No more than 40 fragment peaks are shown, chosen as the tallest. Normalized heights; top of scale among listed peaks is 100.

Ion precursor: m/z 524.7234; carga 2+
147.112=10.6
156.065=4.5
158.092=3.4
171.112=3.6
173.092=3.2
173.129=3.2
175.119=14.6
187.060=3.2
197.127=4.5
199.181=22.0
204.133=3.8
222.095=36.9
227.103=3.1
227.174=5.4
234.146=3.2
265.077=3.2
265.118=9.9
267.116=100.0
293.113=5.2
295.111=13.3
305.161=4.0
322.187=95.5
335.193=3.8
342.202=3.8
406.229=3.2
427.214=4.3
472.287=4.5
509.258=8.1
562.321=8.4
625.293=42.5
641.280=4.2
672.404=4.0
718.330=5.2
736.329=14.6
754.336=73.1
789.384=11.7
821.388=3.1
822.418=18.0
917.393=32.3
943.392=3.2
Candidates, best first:
#1 MYETSDFR - very high
PTMs: none; Molecular formula: C45H65N11O16S; Precursor mass error: -0.9 ppm; Intensity explained: 68%; Bonds covered: 5 of 7; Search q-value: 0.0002; From protein: Elongation factor P (efp, Q6MKB4); Organism: Bdellovibrio bacteriovorus; Order not shown by the fragments: T4-D6
Matched peaks:
147.112=10.6 n/a
156.065=4.5 n/a
158.092=3.4 y1-NH3
171.112=3.6 n/a
173.092=3.2 n/a
173.129=3.2 n/a
175.119=14.6 y1
187.060=3.2 n/a
197.127=4.5 n/a
199.181=22.0 n/a
204.133=3.8 n/a
222.095=36.9 n/a
227.103=3.1 n/a
227.174=5.4 n/a
234.146=3.2 n/a
265.077=3.2 n/a
265.118=9.9 internal YE-CO
267.116=100.0 a2
293.113=5.2 internal YE
295.111=13.3 b2
305.161=4.0 y2-NH3
322.187=95.5 y2
335.193=3.8 n/a
342.202=3.8 n/a
406.229=3.2 n/a
427.214=4.3 n/a
472.287=4.5 n/a
509.258=8.1 n/a
562.321=8.4 n/a
625.293=42.5 y5
641.280=4.2 n/a
672.404=4.0 n/a
718.330=5.2 n/a
736.329=14.6 y6-H2O
754.336=73.1 y6
789.384=11.7 n/a
821.388=3.1 n/a
822.418=18.0 n/a
917.393=32.3 y7
943.392=3.2 n/a

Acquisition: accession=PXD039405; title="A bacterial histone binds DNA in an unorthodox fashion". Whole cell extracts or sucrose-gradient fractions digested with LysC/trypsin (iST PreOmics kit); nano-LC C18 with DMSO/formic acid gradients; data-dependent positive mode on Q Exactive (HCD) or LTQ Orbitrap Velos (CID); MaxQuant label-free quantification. The sample: organism: Bdellovibrio bacteriovorus; material: cells; extract: whole cell extract; method: Q Exactive, HCD, 120 min gradient. The proteins had been digested by trypsin. Ions fragmented via HCD.